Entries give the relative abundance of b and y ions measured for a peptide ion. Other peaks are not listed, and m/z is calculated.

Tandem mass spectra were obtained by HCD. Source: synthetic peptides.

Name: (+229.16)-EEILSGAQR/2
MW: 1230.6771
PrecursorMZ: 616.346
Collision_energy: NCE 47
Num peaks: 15
175.119 65 y1
303.178 7 y2
359.213 35 b1
374.215 3 y3
431.236 10 y4
488.255 100 b2
518.268 13 y5
601.339 72 b3
631.352 12 y6
714.424 25 b4
744.436 14 y7
801.456 14 b5
858.477 16 b6
873.479 10 y8
929.514 3 b7

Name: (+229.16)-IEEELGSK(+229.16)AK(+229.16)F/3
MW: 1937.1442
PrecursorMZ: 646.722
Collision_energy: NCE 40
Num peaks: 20
166.086 26 y1
343.254 64 b1
472.297 48 b2
476.323 20 y4^2
519.839 30 y5^2
523.344 40 y2
548.350 64 y6^2
594.381 48 y3
601.339 62 b3
604.892 54 y7^2
669.413 34 y8^2
672.892 36 b8^2
708.411 30 b9^2
730.382 72 b4
733.935 42 y9^2
798.456 100 y10^2
843.466 26 b5
900.488 20 b6
987.520 18 b7
1095.693 34 y6

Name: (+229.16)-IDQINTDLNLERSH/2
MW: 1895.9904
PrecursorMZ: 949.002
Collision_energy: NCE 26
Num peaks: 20
156.077 11 y1
343.254 26 b1
399.210 20 y3
458.281 100 b2
586.340 23 b3
641.337 6 y5
699.424 20 b4
755.379 9 y6
813.467 9 b5
827.952 37 b12^2
868.464 100 y7
871.468 43 b13^2
1029.541 80 b7
1084.538 9 y9
1142.625 6 b8
1198.581 20 y10
1256.668 6 b9
1311.665 11 y11
1439.724 40 y12
1554.751 20 y13

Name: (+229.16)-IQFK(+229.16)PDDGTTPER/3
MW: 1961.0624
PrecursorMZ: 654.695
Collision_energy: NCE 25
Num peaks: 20
175.119 33 y1
343.254 12 b1
401.214 3 y3
471.313 4 b2
488.323 38 b4^2
594.363 88 b6^2
618.381 2 b3
651.877 100 b7^2
660.331 53 y6
672.852 5 y10^2
680.387 2 b8^2
730.911 7 b9^2
746.386 7 y11^2
775.358 37 y7
781.435 22 b10^2
810.415 20 y12^2
890.385 1 y8
894.483 45 b12^2
975.639 1 b4
987.438 15 y9

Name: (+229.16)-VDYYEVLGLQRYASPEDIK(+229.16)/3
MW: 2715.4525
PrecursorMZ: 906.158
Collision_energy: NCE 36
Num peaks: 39
329.239 28 b1
376.276 44 y1
415.745 6 y5^2
444.266 76 b2
459.261 2 y6^2
489.360 100 y2
604.387 16 y3
607.329 16 b3
654.361 3 y9^2
718.391 3 y10^2
733.429 3 y4
770.392 12 b4
774.933 3 y11^2
783.430 10 b11^2
803.444 8 y12^2
830.482 30 y5
859.986 6 y13^2
864.962 3 b12^2
899.435 30 b5
900.480 24 b13^2
909.520 12 y14^2
917.514 14 y6
943.996 5 b14^2
974.041 5 y15^2
988.551 9 y7
998.503 21 b6
1055.573 7 y16^2
1057.044 5 b16^2
1111.587 12 b7
1114.557 41 b17^2
1137.104 19 y17^2
1151.615 9 y8
1168.609 11 b8
1171.099 3 b18^2
1194.618 12 y18^2
1281.693 37 b9
1409.751 2 b10
1548.858 1 y11
1605.880 1 y12